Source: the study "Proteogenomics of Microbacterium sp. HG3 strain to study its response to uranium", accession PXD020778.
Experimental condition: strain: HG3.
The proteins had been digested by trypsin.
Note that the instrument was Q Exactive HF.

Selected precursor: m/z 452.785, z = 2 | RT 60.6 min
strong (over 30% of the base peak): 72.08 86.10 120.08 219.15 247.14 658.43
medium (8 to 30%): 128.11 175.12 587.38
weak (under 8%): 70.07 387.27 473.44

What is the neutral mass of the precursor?
(m/z − 1.00728) × 2 = 903.555 Da.

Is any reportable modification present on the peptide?
No modification to report.

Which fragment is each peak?
72.08 Imm-V; 86.10 Imm-L/I; 120.08 Imm-F; 175.12 y1; 219.15 a2; 247.14 b2; 387.27 y3; 587.38 y5; 658.43 y6

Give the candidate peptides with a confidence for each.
{"VFASIVLR": "99%"}

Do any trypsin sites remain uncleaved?
None were missed.

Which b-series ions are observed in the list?
b2.

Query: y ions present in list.
y1, y3, y5 and y6.

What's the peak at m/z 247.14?
m/z 247.14 is assigned as b2, that is, the first 2 residues (VF), charge 1+.